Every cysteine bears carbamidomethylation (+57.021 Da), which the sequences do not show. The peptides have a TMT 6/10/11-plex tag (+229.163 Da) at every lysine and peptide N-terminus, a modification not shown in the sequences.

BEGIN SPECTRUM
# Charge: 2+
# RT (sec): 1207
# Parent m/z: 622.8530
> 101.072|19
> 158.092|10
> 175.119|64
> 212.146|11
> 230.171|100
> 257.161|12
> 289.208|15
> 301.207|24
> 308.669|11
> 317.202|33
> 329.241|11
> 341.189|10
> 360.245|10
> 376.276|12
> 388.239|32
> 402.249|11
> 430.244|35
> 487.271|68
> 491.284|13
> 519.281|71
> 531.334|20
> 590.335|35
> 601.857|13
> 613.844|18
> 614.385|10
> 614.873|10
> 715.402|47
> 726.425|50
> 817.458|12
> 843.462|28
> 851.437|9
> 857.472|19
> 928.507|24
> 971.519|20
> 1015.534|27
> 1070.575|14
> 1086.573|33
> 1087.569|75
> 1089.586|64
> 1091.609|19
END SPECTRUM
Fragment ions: 101.072 is Imm-Q; 158.092 is y1-NH3; 175.119 is y1; 230.171 is cleaved tag; 257.161 is y2-NH3; 289.208 is a1; 317.202 is b1; 360.245 is a2; 388.239 is b2; 402.249 is y3; 491.284 is a3; 519.281 is b3; 613.844 is precursor-H2O++; 715.402 is b5; 726.425 is y6; 843.462 is b6; 857.472 is y7; 928.507 is y8; 971.519 is b7; 1070.575 is b8
ID: SAMPVQQVR
Probability correct: 99%
Mods: only the fixed ones; Elemental formula: C50[13C]4H94N15[15N]O15S; Monoisotopic mass: 1243.6910 Da; Error: +0.4 ppm; Explained intensity: 54%; Bond coverage: 7 of 8; Observed mass: 1243.691 Da; Residues the ladder does not order: P4-V5

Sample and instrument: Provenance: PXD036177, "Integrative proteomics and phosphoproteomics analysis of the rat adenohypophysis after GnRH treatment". The biological material was derived from Rattus norvegicus. Conditions of this sample: material: adenohypophysis; multiplexed conditions: negative control and GnRH (gonadorelin) treated. Proteins were subjected to digestion with trypsin. The mass spectrometer used was Q Exactive HF, with HCD as the fragmentation method.